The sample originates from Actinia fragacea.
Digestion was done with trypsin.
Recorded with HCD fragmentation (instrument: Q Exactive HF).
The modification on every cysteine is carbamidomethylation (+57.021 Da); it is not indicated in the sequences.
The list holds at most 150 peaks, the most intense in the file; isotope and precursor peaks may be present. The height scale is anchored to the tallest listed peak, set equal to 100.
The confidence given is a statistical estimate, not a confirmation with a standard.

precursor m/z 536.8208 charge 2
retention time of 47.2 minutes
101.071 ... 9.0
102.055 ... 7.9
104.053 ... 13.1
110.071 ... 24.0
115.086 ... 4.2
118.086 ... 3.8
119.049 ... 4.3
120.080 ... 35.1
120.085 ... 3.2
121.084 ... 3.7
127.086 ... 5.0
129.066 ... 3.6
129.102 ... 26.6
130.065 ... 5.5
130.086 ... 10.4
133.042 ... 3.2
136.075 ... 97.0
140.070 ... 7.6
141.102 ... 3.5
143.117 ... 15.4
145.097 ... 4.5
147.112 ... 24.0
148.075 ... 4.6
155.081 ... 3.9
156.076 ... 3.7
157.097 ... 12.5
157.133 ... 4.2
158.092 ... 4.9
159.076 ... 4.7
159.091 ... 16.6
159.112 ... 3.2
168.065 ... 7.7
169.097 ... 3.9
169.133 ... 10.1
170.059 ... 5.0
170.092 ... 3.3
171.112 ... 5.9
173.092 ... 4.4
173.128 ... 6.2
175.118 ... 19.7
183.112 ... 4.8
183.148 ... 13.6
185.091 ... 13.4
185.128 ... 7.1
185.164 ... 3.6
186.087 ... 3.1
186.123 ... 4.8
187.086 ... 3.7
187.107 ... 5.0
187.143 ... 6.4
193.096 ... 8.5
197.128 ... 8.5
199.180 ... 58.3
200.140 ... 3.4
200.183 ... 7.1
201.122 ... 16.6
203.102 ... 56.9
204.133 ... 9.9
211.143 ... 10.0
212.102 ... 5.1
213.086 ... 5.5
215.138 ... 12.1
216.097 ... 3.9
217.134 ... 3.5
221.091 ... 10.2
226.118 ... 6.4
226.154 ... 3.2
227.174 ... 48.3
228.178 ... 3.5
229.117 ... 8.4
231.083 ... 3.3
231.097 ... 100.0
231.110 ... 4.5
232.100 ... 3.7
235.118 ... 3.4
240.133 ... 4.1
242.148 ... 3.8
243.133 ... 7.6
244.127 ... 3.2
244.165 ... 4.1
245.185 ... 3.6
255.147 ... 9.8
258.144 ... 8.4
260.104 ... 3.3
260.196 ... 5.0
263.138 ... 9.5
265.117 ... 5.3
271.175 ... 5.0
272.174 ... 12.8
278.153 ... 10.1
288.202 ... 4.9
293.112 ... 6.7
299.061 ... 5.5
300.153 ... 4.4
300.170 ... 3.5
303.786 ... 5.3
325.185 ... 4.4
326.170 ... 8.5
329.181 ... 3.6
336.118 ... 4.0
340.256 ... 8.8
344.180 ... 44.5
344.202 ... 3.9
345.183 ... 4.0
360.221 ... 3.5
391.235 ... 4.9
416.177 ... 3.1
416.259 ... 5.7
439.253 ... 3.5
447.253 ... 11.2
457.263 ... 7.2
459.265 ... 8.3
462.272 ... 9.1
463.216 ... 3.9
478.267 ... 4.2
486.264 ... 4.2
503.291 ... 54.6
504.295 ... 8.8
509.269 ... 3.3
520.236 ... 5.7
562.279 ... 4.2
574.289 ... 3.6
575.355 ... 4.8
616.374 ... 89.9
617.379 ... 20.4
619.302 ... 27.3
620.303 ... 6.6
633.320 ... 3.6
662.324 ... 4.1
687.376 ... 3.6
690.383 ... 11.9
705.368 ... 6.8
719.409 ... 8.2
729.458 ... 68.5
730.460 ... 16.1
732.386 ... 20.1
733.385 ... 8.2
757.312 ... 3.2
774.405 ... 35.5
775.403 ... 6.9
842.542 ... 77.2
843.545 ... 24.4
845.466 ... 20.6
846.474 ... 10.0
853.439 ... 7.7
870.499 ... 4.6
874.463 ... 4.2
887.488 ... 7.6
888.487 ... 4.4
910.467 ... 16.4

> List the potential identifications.
TELLISQLR - 0.99

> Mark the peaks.
m/z 101.071: imm Q
m/z 102.055: imm E
m/z 158.092: y1-NH3
m/z 175.118: y1
m/z 203.102: a2
m/z 213.086: b2-H2O
m/z 231.097: b2
m/z 232.100: b2 isotope
m/z 271.175: y2-NH3
m/z 288.202: y2
m/z 326.170: b3-H2O
m/z 329.181: ISQ internal
m/z 340.256: LLI internal
m/z 344.180: b3
m/z 345.183: b3 isotope
m/z 416.259: y3
m/z 439.253: b4-H2O
m/z 457.263: b4
m/z 486.264: y4-NH3
m/z 503.291: y4
m/z 504.295: y4 isotope
m/z 616.374: y5
m/z 617.379: y5 isotope
m/z 729.458: y6
m/z 730.460: y6 isotope
m/z 842.542: y7
m/z 843.545: y7 isotope

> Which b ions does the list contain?
b2, b3 and b4.

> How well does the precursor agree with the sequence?
Taking 536.8217 as the calculated m/z, the error equals -1.6 ppm.